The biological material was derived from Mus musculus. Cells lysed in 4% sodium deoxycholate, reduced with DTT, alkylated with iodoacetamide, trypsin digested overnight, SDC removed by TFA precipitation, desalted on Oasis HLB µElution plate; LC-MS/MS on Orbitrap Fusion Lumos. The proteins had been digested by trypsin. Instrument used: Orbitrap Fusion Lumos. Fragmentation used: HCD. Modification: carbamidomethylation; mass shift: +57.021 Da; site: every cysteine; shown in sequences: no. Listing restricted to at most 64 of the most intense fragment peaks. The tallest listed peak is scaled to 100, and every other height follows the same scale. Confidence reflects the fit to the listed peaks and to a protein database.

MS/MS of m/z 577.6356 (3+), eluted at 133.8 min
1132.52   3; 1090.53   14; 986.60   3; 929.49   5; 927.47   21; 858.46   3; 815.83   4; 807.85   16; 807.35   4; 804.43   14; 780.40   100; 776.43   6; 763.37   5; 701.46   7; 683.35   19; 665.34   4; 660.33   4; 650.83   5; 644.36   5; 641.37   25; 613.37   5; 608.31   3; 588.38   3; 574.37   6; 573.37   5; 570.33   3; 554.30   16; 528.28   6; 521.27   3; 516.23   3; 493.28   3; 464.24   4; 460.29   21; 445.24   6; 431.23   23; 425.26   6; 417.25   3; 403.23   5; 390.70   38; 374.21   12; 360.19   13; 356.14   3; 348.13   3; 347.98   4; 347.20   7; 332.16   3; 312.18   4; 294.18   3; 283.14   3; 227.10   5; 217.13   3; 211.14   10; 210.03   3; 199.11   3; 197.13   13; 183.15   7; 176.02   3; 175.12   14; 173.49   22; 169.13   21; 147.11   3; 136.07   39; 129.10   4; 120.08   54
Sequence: PVYAPLYFPEELHR (0.99)
Theoretical neutral mass: 1729.8828 Da | Intensity explained: 76% | Species: Mus musculus | Termini: one end was not made by the enzyme | Order not shown by the fragments: P1-V2
Identified fragments:
1132.52   3 "?"; 1090.53   14 "y8"; 986.60   3 "?"; 929.49   5 "?"; 927.47   21 "y7"; 858.46   3 "?"; 815.83   4 "?"; 807.85   16 "?"; 807.35   4 "?"; 804.43   14 "b7"; 780.40   100 "y6"; 776.43   6 "a7"; 763.37   5 "y6-NH3"; 701.46   7 "?"; 683.35   19 "y5"; 665.34   4 "y5-H2O"; 660.33   4 "?"; 650.83   5 "y10²⁺"; 644.36   5 "?"; 641.37   25 "b6"; 613.37   5 "a6"; 608.31   3 "?"; 588.38   3 "?"; 574.37   6 "?"; 573.37   5 "?"; 570.33   3 "?"; 554.30   16 "y4"; 528.28   6 "b5"; 521.27   3 "?"; 516.23   3 "?"; 493.28   3 "?"; 464.24   4 "y7²⁺"; 460.29   21 "?"; 445.24   6 "int(YAPL)"; 431.23   23 "b4"; 425.26   6 "y3"; 417.25   3 "?"; 403.23   5 "a4"; 390.70   38 "y6²⁺"; 374.21   12 "int(PLY)"; 360.19   13 "b3"; 356.14   3 "int(PEE)"; 348.13   3 "?"; 347.98   4 "?"; 347.20   7 "?"; 332.16   3 "int(YAP)"; 312.18   4 "y2"; 294.18   3 "?"; 283.14   3 "?"; 227.10   5 "int(PE)"; 217.13   3 "?"; 211.14   10 "int(PL)"; 210.03   3 "?"; 199.11   3 "int(PE-CO)"; 197.13   13 "b2"; 183.15   7 "int(PL-CO)"; 176.02   3 "?"; 175.12   14 "y1"; 173.49   22 "?"; 169.13   21 "a2"; 147.11   3 "?"; 136.07   39 "immonium Y"; 129.10   4 "?"; 120.08   54 "immonium F"